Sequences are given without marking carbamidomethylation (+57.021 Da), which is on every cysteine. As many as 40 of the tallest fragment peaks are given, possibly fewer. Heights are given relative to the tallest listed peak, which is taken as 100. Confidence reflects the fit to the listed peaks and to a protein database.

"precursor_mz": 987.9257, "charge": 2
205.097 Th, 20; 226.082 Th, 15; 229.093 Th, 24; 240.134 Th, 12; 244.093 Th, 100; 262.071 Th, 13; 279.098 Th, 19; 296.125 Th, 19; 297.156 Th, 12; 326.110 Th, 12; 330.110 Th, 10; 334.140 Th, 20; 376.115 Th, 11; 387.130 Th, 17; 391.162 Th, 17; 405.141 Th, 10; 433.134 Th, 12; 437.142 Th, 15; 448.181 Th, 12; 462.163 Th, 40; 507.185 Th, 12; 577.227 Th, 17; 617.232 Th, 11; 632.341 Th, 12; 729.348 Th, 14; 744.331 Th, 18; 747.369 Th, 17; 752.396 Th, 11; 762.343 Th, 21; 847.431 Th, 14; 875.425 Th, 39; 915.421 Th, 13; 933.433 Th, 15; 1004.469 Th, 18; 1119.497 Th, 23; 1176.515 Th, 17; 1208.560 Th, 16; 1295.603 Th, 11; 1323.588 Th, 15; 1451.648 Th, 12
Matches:
1. DQFGEKGLEDGFQGGNNY [0.99]
Mods: none
Elemental formula: C85H119N23O32
Backbone bonds with an ion: 12 of 17
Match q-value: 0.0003
Protein match: DnaJ homolog subfamily C member 10 (dnj-27, Q9XWE1)
Protein positions: 82-99
Taxon: Caenorhabditis elegans
Peak annotations:
205.097 Th, 20 = internal FG; 226.082 Th, 15 = b2-H2O; 229.093 Th, 24 = internal NN; 240.134 Th, 12 = ?; 244.093 Th, 100 = b2; 262.071 Th, 13 = ?; 279.098 Th, 19 = y2-NH3; 296.125 Th, 19 = y2; 297.156 Th, 12 = ?; 326.110 Th, 12 = ?; 330.110 Th, 10 = ?; 334.140 Th, 20 = internal FGE; 376.115 Th, 11 = ?; 387.130 Th, 17 = ?; 391.162 Th, 17 = b3; 405.141 Th, 10 = ?; 433.134 Th, 12 = ?; 437.142 Th, 15 = ?; 448.181 Th, 12 = b4; 462.163 Th, 40 = ?; 507.185 Th, 12 = y5-NH3; 577.227 Th, 17 = b5; 617.232 Th, 11 = ?; 632.341 Th, 12 = ?; 729.348 Th, 14 = ?; 744.331 Th, 18 = b7-H2O; 747.369 Th, 17 = ?; 752.396 Th, 11 = ?; 762.343 Th, 21 = b7; 847.431 Th, 14 = a8; 875.425 Th, 39 = b8; 915.421 Th, 13 = ?; 933.433 Th, 15 = ?; 1004.469 Th, 18 = b9; 1119.497 Th, 23 = b10; 1176.515 Th, 17 = b11; 1208.560 Th, 16 = ?; 1295.603 Th, 11 = ?; 1323.588 Th, 15 = b12; 1451.648 Th, 12 = b13

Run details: Sample organism: Caenorhabditis elegans. Conditions of this sample: strain: syp-4::ha(ie29); gfp::cosa-1(meIs8); genotype: HA-tagged SYP-4, GFP-tagged COSA-1; material: meiotic nuclei from germline; time: young adult (48 hours after L1); medium: peptone-enriched nematode growth medium with E. coli OP50; treatment: bait: anti-HA antibody (SYP-4::HA); extract: anti-HA immunoprecipitation, in-gel digestion. Digest: chymotrypsin.